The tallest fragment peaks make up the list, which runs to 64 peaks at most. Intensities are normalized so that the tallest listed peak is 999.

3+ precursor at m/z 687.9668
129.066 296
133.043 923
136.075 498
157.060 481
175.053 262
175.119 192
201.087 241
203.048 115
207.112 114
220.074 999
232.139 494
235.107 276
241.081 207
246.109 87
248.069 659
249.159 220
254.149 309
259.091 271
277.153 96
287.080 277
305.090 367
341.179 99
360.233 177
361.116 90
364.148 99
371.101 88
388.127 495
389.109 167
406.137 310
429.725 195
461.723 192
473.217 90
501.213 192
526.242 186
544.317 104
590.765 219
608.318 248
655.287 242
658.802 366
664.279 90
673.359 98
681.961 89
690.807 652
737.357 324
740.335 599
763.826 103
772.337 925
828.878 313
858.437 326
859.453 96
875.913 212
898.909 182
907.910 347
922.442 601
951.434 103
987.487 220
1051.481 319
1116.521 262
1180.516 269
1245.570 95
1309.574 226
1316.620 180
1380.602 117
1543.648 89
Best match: C[Carbamidomethyl]SGTIYAEEEGQETM[Oxidation]KGR (99%)
Modifications: carbamidomethylation on C1 and oxidation on M15
Chemical formula: C82H132N24O34S2
Theoretical neutral mass: 2060.8779 Da
Precursor mass error: +0.3 ppm
Explained intensity: 87%
Backbone bonds with an ion: 15 of 17
Protein match: CMRF35-like molecule 9 (CD300LG, Q6UXG3)
Organism: Homo sapiens
Observed mass: 2060.879 Da
Order not shown by the fragments: G11-Q12, T14-M15
Matched peaks:
| m/z | ion |
|---|---|
| 133.043 | a1 |
| 136.075 | Imm-Y |
| 175.119 | y1 |
| 201.087 | int AE |
| 207.112 | int YA-CO |
| 220.074 | a2 |
| 232.139 | y2 |
| 235.107 | int YA |
| 241.081 | int EE-H2O |
| 246.109 | int SGT |
| 248.069 | b2 |
| 249.159 | int IY-CO |
| 259.091 | int EE |
| 277.153 | int IY |
| 287.080 | b3-H2O |
| 305.090 | b3 |
| 360.233 | y3 |
| 364.148 | int YAE |
| 388.127 | b4-H2O |
| 406.137 | b4 |
| 429.725 | y8-CH4SO(2+) |
| 461.723 | y8(2+) |
| 501.213 | b5-H2O |
| 526.242 | y9(2+) |
| 544.317 | y5-CH4SO |
| 590.765 | y10(2+) |
| 608.318 | y5 |
| 655.287 | y11(2+) |
| 658.802 | y12-CH4SO(2+) |
| 664.279 | b6-H2O |
| 673.359 | y6-CH4SO |
| 681.961 | prec-H2O(3+) |
| 690.807 | y12(2+) |
| 737.357 | y6 |
| 740.335 | y13-CH4SO(2+) |
| 763.826 | y13-NH3(2+) |
| 772.337 | y13(2+) |
| 828.878 | y14(2+) |
| 858.437 | y8-CH4SO |
| 875.913 | y16-CH4SO(2+) |
| 898.909 | y16-H2O(2+) |
| 907.910 | y16(2+) |
| 922.442 | y8 |
| 951.434 | y17(2+) |
| 987.487 | y9-CH4SO |
| 1051.481 | y9 |
| 1116.521 | y10-CH4SO |
| 1180.516 | y10 |
| 1245.570 | y11-CH4SO |
| 1309.574 | y11 |
| 1380.602 | y12 |
| 1543.648 | y13 |

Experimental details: The sample was prepared from Homo sapiens. Ions fragmented via HCD.